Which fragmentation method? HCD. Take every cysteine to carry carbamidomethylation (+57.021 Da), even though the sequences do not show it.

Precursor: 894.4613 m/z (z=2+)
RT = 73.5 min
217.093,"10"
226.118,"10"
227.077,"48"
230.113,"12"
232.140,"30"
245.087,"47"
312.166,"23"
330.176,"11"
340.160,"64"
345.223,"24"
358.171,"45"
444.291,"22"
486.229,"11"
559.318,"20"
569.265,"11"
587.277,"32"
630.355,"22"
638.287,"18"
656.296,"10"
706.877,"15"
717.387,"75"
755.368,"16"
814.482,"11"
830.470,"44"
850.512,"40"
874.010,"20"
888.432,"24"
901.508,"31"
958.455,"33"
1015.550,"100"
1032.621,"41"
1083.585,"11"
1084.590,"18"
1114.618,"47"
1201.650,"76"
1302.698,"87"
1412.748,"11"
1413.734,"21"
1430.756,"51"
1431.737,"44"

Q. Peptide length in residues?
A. 18 residues in total.

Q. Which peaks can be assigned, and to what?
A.
* 232.14 = y2 +GR
* 345.22 = y3 +L
* 444.29 = y4 +V
* 559.32 = y5 +D
* 630.36 = y6 +A
* 717.39 = y7 +S
* 830.47 = y8 +L
* 901.51 = y9 +A
* 1015.55 = y10 +N
* 1114.62 = y11 +V
* 1201.65 = y12 +S
* 1302.70 = y13 +T
* 1430.76 = y14 +Q
* 245.09 = b3 +(carb)-GGS
* 358.17 = b4 +I
* 486.23 = b5 +Q
* 587.28 = b6 +T
* 958.46 = b10
* 1412.75 = y14-H2O
* 1413.73 = y14-NH3
* 706.88 = y14-H2O++
* 227.08 = b3-H2O
* 340.16 = b4-H2O
* 569.27 = b6-H2O
* 656.30 = b7-H2O
* 755.37 = b8-H2O
* 217.09 = a3
* 330.18 = a4
* 230.11 = internal-QT

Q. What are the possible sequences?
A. (carb)-GGSIQTSVNALSADVLGR
P(correct): 99%

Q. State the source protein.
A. T-complex protein 1 subunit eta (CCT7, Q99832), residues 327 to 344.

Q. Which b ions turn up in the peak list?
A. b3, b4, b5, b6 and b10.

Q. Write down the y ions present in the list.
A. y2, y3, y4, y5, y6, y7, y8, y9, y10, y11, y12, y13 and y14.